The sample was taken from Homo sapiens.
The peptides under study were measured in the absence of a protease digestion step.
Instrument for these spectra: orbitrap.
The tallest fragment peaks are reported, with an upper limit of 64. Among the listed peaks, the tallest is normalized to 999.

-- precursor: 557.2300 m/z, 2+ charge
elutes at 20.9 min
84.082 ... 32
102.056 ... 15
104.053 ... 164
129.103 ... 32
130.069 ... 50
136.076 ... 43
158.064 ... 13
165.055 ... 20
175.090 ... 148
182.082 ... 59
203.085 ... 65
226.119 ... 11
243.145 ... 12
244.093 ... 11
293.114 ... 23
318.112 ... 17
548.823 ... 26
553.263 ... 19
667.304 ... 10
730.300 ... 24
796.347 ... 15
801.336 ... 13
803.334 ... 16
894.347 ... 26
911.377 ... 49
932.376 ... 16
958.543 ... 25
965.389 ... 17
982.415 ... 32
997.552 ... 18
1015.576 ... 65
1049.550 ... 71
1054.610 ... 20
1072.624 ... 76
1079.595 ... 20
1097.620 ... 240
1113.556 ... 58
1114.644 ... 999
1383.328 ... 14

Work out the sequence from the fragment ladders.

The 2+ precursor ion, m/z 557.2300, has neutral mass 1112.445 Da.

y ladder, starting at 19.018 for water plus a proton, read from the C-terminus:
y1 182.082: +163.064 = Y
y ion 553.263: +371.181 = a stretch of undetermined residues
y ion 667.304: +114.041 = N
y ion 796.347: +129.043 = E
y ion 911.377: +115.030 = D
y ion 982.415: +71.038 = A
Whole peptide (MH+) minus the last y ion: 131.04 = M

b ladder from the N-terminus, baseline proton = 1.007:
b2 203.085: +202.078 = possibly A + M, or C + V, or D + S, or T + T (order not shown)
b3 318.112: +115.027 = D
b ion 803.334: +485.222 = a stretch of undetermined residues
b ion 932.376: +129.042 = E
Mass difference, last b ion to MH+ minus H2O: 163.07 = Y

The complement of y 553.263 lies 242.14 from b 803.334: possibly E + L/I, or K + N (order not shown)

Result: MADEN{242.14}EY, incomplete where a mass is shown.

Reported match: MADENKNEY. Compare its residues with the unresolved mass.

Gap 242.14 -> KN (242.138)
Calculated mass 1112.444 Da; observed 1112.445 Da.

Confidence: confident, 99%
Ions assigned:
y1+ 182.082
y4+ 553.263
y5+ 667.304
y6+ 796.347
y7+ 911.377
y8+ 982.415
b2+ 203.085
b3+ 318.112
b7+ 803.334
b8+ 932.376
y2-H2O+ 293.114
y7-NH3+ 894.347
y8-NH3+ 965.389
a2+ 175.090
immonium K-NH3 84.082
immonium E 102.056
immonium M 104.053
immonium Y 136.076